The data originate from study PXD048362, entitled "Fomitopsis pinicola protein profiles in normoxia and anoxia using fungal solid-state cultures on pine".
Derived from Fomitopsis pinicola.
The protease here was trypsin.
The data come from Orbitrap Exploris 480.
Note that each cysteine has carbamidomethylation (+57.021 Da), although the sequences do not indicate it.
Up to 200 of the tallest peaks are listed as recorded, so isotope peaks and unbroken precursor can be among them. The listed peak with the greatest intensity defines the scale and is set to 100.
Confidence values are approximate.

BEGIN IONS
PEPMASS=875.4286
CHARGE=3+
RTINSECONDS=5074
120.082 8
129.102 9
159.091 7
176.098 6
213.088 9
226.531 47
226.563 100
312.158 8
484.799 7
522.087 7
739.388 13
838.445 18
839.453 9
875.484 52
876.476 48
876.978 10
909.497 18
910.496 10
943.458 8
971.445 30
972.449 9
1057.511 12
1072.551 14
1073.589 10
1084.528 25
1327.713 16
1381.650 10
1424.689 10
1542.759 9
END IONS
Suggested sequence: EAERDIGAELPDAGQYAVGNVFFR (prob. 90%)
Modifications: none; Monoisotopic mass: 2623.2667 Da; Matched intensity: 32%; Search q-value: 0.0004; Neutral mass: 2623.264 Da; Residues whose order the peaks leave open: E1-E9, P11-G14, G19-R24
Peak labels:
* 739.388 = y6
* 838.445 = y7 +V
* 909.497 = y8 +A
* 1072.551 = y9 +Y
* 971.445 = b9
* 1084.528 = b10 +L
* 1424.689 = b14
* 943.458 = b18++
* 120.082 = imm. F
* 839.453 = y7 isotope
* 910.496 = y8 isotope
* 972.449 = b9 isotope